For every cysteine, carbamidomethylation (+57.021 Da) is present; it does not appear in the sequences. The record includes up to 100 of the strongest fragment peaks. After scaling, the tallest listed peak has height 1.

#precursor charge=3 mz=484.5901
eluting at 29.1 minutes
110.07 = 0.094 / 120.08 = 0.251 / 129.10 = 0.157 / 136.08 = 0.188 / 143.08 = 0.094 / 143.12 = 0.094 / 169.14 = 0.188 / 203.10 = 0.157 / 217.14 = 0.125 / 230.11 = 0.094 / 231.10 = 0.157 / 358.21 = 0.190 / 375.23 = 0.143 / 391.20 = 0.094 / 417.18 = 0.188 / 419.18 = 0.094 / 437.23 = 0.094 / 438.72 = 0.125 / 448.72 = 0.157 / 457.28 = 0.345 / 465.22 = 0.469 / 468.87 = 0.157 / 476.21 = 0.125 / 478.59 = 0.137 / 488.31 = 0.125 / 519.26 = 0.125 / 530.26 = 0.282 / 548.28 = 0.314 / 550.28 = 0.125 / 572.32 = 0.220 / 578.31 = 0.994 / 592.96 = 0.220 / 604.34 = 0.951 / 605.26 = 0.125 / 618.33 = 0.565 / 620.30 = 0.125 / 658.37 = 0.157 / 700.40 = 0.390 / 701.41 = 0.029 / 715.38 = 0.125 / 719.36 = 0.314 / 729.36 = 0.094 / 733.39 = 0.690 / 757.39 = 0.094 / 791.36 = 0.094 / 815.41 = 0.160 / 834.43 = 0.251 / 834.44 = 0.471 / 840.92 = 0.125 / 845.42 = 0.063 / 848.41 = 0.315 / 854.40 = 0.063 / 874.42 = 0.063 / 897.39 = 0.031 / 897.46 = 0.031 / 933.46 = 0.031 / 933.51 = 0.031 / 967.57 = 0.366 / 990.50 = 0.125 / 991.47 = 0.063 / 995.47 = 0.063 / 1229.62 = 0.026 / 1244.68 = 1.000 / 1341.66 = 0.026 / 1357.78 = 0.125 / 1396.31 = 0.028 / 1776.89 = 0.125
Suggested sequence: AKDFGVTEFVNPK
Estimated probability: 0.99
Lower-ranked matches: n/a
Precursor error: +2.0 ppm
Explained intensity: 33%
Bonds covered: 6 of 12
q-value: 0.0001
Species: Actinidia chinensis
Order not fixed by the main ion series: A1-G5, N11-K13
Fragment ions: [(120.08, "imm(F)"), (129.10, "y1-H2O"), (358.21, "y3"), (457.28, "y4"), (478.59, "parent-H2O³⁺"), (519.26, "b5"), (604.34, "y5"), (618.33, "b6"), (715.38, "y6-H2O"), (719.36, "b7"), (733.39, "y6"), (834.43, "y7"), (848.41, "b8"), (933.51, "y8"), (995.47, "b9")]

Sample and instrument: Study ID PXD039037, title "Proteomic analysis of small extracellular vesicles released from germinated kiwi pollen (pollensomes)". The biological material was derived from Actinidia chinensis. Protease for the digest: trypsin. Mass spectrometer: TripleTOF 6600.